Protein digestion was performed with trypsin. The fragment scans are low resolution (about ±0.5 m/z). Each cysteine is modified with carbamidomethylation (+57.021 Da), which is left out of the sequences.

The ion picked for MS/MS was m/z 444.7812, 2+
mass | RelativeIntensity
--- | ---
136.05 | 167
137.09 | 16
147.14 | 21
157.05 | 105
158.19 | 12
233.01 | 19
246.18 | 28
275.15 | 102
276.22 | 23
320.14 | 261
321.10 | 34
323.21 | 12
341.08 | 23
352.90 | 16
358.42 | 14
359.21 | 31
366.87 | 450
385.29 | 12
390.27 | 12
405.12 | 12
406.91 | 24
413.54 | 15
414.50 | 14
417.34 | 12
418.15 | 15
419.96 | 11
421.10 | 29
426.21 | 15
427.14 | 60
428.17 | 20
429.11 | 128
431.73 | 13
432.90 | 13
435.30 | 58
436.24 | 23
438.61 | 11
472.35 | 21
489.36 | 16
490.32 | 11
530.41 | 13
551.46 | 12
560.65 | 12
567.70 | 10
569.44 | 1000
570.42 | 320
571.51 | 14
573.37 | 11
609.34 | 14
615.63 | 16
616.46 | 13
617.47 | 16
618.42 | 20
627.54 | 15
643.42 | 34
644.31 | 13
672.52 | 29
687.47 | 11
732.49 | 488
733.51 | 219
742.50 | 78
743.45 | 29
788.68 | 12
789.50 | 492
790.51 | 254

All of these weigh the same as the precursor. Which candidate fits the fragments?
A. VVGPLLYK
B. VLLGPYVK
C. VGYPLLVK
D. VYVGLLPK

Answer: C
The number of matched b and y ions is 4 for A, 5 for B, 14 for C and 3 for D.

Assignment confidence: high
Explained peaks:
mz,ion
136.05,immonium Y
147.14,y1
157.05,b2
246.18,y2
320.14,b3
359.21,y3
366.87,y6^2
472.35,y4
569.44,y5
570.42,y5 isotope
643.42,b6
644.31,b6 isotope
732.49,y6
733.51,y6 isotope
742.50,b7
743.45,b7 isotope
789.50,y7
790.51,y7 isotope